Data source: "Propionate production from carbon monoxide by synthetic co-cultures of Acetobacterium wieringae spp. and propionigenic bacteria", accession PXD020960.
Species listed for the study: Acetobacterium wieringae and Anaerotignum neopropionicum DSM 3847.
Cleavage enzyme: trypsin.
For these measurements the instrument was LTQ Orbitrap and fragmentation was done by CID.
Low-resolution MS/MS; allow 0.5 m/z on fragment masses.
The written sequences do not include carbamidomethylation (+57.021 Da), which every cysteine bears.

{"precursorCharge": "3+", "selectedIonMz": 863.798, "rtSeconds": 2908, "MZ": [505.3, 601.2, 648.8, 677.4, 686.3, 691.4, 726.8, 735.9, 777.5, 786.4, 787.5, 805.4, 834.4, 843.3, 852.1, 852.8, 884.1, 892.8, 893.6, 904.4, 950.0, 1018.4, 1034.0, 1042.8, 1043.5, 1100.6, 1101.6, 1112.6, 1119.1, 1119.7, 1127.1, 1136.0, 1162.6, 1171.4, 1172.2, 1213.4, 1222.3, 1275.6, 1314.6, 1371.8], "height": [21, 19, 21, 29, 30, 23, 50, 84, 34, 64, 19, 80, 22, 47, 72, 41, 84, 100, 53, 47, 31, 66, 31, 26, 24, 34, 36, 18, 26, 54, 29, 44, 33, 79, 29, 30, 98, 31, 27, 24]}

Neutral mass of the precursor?
The calculation (m/z − 1.00728) × 3 returns 2588.372 Da.

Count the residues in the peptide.
It contains 24 residues.

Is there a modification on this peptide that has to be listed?
No modifications to list.

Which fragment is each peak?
{"892.8": "b17^2+", "1222.3": "b23^2+", "884.1": "b17-H2O^2+", "735.9": "b14^2+", "805.4": "y7", "1171.4": "b22^2+", "1018.4": "y9", "786.4": "b15^2+", "1119.7": "y10", "843.3": "b16^2+", "904.4": "y8", "1136.0": "b21^2+", "1100.6": "b20^2+", "950.0": "b18^2+", "1275.6": "y12", "1213.4": "b23-H2O^2+", "1127.1": "b21-H2O^2+", "677.4": "b13-H2O^2+", "1043.5": "b19^2+", "1371.8": "b13", "691.4": "y6", "834.4": "b16-H2O^2+", "648.8": "b12-H2O^2+", "505.3": "y5", "1112.6": "b10-H2O"}

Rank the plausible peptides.
TYLPLRDLGTALGVTNVNWDAATK
Certainty: 0.99

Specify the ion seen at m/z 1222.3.
Ion: b23^2+. m/z: 1222.3. Corresponds to the first 23 residues (TYLPLRDLGTALGVTNVNWDAAT), charge 2+.

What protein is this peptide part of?
Copper amine oxidase-like N-terminal domain-containing protein (CLNEO_01590, A0A136WHZ4, Anaerotignum neopropionicum), residues 774 to 797.

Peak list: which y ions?
y5, y6, y7, y8, y9, y10 and y12.